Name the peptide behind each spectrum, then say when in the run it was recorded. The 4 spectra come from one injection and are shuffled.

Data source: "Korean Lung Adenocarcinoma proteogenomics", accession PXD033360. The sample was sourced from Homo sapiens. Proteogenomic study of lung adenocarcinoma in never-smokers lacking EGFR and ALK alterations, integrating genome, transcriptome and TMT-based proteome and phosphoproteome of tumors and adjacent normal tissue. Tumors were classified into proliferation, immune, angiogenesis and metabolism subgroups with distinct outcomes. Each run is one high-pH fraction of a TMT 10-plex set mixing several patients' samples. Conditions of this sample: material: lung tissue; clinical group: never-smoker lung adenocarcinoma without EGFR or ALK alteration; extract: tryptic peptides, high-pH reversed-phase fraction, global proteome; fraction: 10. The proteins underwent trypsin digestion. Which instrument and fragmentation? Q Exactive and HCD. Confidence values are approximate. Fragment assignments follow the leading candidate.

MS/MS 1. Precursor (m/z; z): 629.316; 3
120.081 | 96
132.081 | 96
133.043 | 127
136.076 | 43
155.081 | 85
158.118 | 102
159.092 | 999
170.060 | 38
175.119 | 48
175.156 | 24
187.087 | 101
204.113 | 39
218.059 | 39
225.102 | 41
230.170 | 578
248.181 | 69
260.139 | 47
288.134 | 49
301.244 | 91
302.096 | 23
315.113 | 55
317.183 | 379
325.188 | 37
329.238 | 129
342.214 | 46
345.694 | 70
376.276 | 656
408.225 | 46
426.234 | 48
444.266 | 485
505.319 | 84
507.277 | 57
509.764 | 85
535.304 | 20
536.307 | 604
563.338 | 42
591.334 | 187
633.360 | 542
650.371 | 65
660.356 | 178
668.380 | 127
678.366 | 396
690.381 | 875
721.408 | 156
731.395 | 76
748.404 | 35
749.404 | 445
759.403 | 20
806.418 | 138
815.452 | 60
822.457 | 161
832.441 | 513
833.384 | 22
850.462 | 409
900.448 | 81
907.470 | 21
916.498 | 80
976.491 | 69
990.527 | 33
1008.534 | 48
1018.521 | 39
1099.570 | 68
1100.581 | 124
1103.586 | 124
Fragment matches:
- 376.276: y1
- 536.307: y2
- 633.360: y3
- 317.183: y3(2+)
- 690.381: y4
- 345.694: y4(2+)
- 329.238: b1
- 444.266: b2
- 591.334: b3
- 678.366: b4
- 749.404: b5
- 833.384: y5-NH3
- 660.356: b4-H2O
- 731.395: b5-H2O
- 832.441: b6-H2O
- 1018.521: b7-H2O
- 301.244: a1
- 563.338: a3
- 650.371: a4
- 721.408: a5
- 155.081: int. GP
- 218.059: int. C[Carbamidomethyl]G
- 260.139: int. TW-CO
- 288.134: int. TW
- 315.113: int. C[Carbamidomethyl]GP
- 120.081: Imm-F
- 133.043: Imm-C(cam)
- 159.092: Imm-W
- 230.170: whole tag
Interpretation: [TMT6plex]-VDFSATWC[Carbamidomethyl]GPC[Carbamidomethyl]K[TMT6plex], probability 99%
RT: 148.8 min

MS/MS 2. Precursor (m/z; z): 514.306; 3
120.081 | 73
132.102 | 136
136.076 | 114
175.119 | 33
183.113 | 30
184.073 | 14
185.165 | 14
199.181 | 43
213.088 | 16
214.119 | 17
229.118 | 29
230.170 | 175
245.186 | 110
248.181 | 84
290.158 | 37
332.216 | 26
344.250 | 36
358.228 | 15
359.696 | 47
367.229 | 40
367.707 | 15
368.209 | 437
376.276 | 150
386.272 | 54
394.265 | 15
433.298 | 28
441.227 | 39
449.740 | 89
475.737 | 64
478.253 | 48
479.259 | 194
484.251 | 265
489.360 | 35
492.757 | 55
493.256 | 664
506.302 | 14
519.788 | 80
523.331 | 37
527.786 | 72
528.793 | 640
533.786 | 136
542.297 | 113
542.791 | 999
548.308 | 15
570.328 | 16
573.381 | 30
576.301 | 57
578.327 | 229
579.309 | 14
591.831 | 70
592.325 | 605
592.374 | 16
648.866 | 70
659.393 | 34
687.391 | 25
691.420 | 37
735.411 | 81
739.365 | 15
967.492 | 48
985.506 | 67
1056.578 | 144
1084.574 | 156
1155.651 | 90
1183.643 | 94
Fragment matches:
- 132.102: y1
- 245.186: y2
- 1155.651: y10
- 578.327: y10(2+)
- 386.272: b1
- 523.331: b2
- 735.411: b4
- 368.209: b4(2+)
- 449.740: b5(2+)
- 985.506: b6
- 493.256: b6(2+)
- 1084.574: b7
- 542.791: b7(2+)
- 1183.643: b8
- 592.325: b8(2+)
- 648.866: b9(2+)
- 506.302: b2-NH3
- 359.696: b4-NH3(2+)
- 441.227: b5-NH3(2+)
- 967.492: b6-H2O
- 484.251: b6-H2O(2+)
- 533.786: b7-H2O(2+)
- 1056.578: a7
- 213.088: int. PD
- 136.076: Imm-Y
- 230.170: whole tag
Interpretation: [TMT6plex]-RHPDYSVVLLL, probability 99%
RT: 148.8 min

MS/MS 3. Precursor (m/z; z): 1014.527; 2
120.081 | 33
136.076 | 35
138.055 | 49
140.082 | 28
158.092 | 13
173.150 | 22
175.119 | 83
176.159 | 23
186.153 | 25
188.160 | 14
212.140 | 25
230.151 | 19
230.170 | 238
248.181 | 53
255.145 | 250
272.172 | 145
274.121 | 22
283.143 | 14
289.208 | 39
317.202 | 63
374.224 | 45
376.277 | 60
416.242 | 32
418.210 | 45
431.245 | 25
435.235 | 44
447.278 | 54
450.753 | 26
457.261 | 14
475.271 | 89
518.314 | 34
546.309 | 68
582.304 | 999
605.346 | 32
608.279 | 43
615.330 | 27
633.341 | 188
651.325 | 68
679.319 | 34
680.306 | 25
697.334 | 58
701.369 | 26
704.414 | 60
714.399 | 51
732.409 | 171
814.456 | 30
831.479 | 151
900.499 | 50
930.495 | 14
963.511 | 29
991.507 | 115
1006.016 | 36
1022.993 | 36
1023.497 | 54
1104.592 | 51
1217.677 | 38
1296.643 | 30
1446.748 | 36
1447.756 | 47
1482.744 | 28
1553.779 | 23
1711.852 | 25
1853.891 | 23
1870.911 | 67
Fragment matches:
- 175.119: y1
- 272.172: y2
- 435.235: y3
- 582.304: y4
- 697.334: y5
- 1296.643: y10
- 1482.744: y12
- 1553.779: y13
- 1711.852: y15
- 317.202: b1
- 374.224: b2
- 475.271: b3
- 546.309: b4
- 633.341: b5
- 732.409: b6
- 831.479: b7
- 991.507: b8
- 1104.592: b9
- 1217.677: b10
- 1446.748: b12
- 158.092: y1-NH3
- 255.145: y2-NH3
- 418.210: y3-NH3
- 680.306: y5-NH3
- 457.261: b3-H2O
- 615.330: b5-H2O
- 714.399: b6-H2O
- 289.208: a1
- 447.278: a3
- 518.314: a4
- 605.346: a5
- 704.414: a6
- 963.511: a8
- 1006.016: prec-NH3(2+)
- 274.121: int. C[Carbamidomethyl]L
- 120.081: Imm-F
- 136.076: Imm-Y
- 230.170: whole tag
- 1447.756: b12 13C
Interpretation: [TMT6plex]-SGTASVVC[Carbamidomethyl]LLNN[Deamidated]FYPR, probability 99%
RT: 163.9 min

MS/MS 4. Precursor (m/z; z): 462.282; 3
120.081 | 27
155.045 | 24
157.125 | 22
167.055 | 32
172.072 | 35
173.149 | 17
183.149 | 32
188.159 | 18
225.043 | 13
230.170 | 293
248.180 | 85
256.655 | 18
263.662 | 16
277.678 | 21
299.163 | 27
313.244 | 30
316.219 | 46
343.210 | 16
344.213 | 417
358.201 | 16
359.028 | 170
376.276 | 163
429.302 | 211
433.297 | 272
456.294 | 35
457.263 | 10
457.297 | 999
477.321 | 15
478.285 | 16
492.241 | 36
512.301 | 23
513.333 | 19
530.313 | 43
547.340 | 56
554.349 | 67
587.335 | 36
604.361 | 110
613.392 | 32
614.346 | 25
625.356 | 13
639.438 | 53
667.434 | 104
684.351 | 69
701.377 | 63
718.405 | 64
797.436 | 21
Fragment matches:
- 376.276: y1
- 433.297: y2
- 547.340: y3
- 604.361: y4
- 718.405: y5
- 344.213: b1
- 457.297: b2
- 554.349: b3
- 667.434: b4
- 530.313: y3-NH3
- 587.335: y4-NH3
- 701.377: y5-NH3
- 316.219: a1
- 429.302: a2
- 639.438: a4
- 172.072: int. NG
- 230.170: whole tag
Interpretation: [TMT6plex]-NLPINGNGK[TMT6plex], probability 99%
RT: 108.2 min